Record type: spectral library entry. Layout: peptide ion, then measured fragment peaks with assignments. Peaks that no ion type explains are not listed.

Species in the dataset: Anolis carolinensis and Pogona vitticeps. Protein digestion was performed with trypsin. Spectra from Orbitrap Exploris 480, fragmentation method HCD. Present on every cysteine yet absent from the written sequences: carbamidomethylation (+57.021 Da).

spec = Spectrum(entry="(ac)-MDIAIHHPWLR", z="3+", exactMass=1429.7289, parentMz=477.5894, mass_to_charge=[110.072, 146.064, 174.058, 354.702, 515.299, 571.336, 708.396, 845.461], relInt=[64.3, 55.7, 36.3, 21.9, 23.0, 100.0, 56.4, 30.2], annotation=["imm(H)", "a1", "b1", "y5²⁺", "y8²⁺", "y4", "y5", "y6"])
Probability correct: 0.90

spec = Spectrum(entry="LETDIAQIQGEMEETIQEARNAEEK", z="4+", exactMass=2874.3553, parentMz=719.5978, mass_to_charge=[129.103, 147.114, 200.104, 215.140, 242.152, 243.135, 258.146, 276.156, 459.209, 572.298, 625.322, 643.334, 644.833, 709.354, 746.384, 753.386, 764.860, 771.391, 773.874, 817.412, 839.389, 903.916, 923.928, 932.427, 946.468, 987.447, 987.949, 996.471, 1053.004, 1057.505, 1074.528, 1187.604, 1288.666], relInt=[68.5, 21.4, 13.0, 31.3, 14.6, 31.2, 11.9, 12.2, 17.9, 23.9, 9.5, 17.5, 15.1, 24.0, 8.8, 12.3, 8.0, 32.5, 34.5, 15.2, 34.6, 10.0, 9.3, 100.0, 11.1, 14.7, 48.5, 44.4, 22.0, 9.4, 20.8, 11.8, 9.2], annotation=["y1-H2O", "y1", "internal AQ", "a2", "internal QI", "b2", "y2-H2O", "y2", "b4", "b5", "b6-H2O", "b6", "y11²⁺", "y12²⁺", "y6", "b7-H2O", "y13-H2O²⁺", "b7", "y13²⁺", "y7", "y14²⁺", "y15²⁺", "y16-NH3²⁺", "y16²⁺", "y8", "y17-H2O²⁺", "y17-NH3²⁺", "y17²⁺", "y18²⁺", "y9-NH3", "y9", "y10", "y11"])
Probability correct: 0.99

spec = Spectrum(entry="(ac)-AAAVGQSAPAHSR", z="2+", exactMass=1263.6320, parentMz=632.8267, mass_to_charge=[185.093, 228.134, 256.130, 262.152, 355.198, 412.218, 455.734, 567.302, 638.338, 725.372, 853.429, 893.427, 910.452, 1009.522], relInt=[51.8, 9.3, 91.2, 6.0, 24.9, 6.8, 5.5, 35.2, 14.1, 29.5, 17.5, 11.5, 100.0, 17.8], annotation=["b2", "a3", "b3", "y2", "b4", "b5", "y9²⁺", "y5", "y6", "y7", "y8", "y9-NH3", "y9", "y10"])
Probability correct: 0.99

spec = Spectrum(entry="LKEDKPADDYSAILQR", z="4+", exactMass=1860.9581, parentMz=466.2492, mass_to_charge=[136.076, 175.120, 242.152, 286.153, 303.180, 416.264, 506.754, 529.348, 588.290, 600.388, 622.800], relInt=[46.6, 27.1, 5.3, 9.9, 35.9, 100.0, 12.6, 34.6, 6.8, 12.0, 12.3], annotation=["imm(Y)", "y1", "internal LQ", "y2-NH3", "y2", "y3", "b9²⁺", "y4", "b10²⁺", "y5", "b11-H2O²⁺"])
Probability correct: 0.98

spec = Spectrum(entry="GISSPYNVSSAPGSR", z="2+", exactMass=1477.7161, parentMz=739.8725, mass_to_charge=[143.119, 171.114, 175.121, 226.121, 240.135, 242.115, 375.165, 416.226, 561.267, 567.785, 574.294, 661.328, 760.409, 874.444, 1037.502, 1134.557, 1221.582, 1308.617], relInt=[50.0, 17.7, 16.8, 19.7, 13.8, 23.1, 17.9, 34.1, 12.9, 39.5, 20.5, 100.0, 39.9, 52.8, 26.7, 85.4, 14.0, 21.3], annotation=["a2", "b2", "y1", "internal APG", "b3-H2O", "internal PGS", "internal PYN", "y4", "internal PYNVS", "y11²⁺", "y6", "y7", "y8", "y9", "y10", "y11", "y12", "y13"])
Probability correct: 0.99

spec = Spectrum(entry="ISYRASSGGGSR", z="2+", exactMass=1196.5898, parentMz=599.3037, mass_to_charge=[112.087, 136.076, 158.093, 173.129, 175.120, 201.123, 376.197, 417.712, 433.216, 490.731, 499.245, 520.281, 542.763, 590.299, 607.281, 678.316, 817.394, 936.459, 980.455, 1023.497, 1067.496], relInt=[16.1, 19.7, 21.9, 15.7, 28.9, 13.5, 9.4, 11.3, 11.0, 19.4, 12.2, 16.4, 10.9, 100.0, 43.5, 91.4, 28.6, 21.1, 28.1, 23.0, 50.0], annotation=["imm(R-NH3)", "imm(Y)", "y1-NH3", "a2", "y1", "b2", "y4", "y9²⁺", "y5", "y10-NH3²⁺", "y10²⁺", "b4", "y11²⁺", "precursor-H2O²⁺", "y7", "y8", "y9-NH3", "b10", "y10-NH3", "b11", "y11-NH3"])
Probability correct: 0.99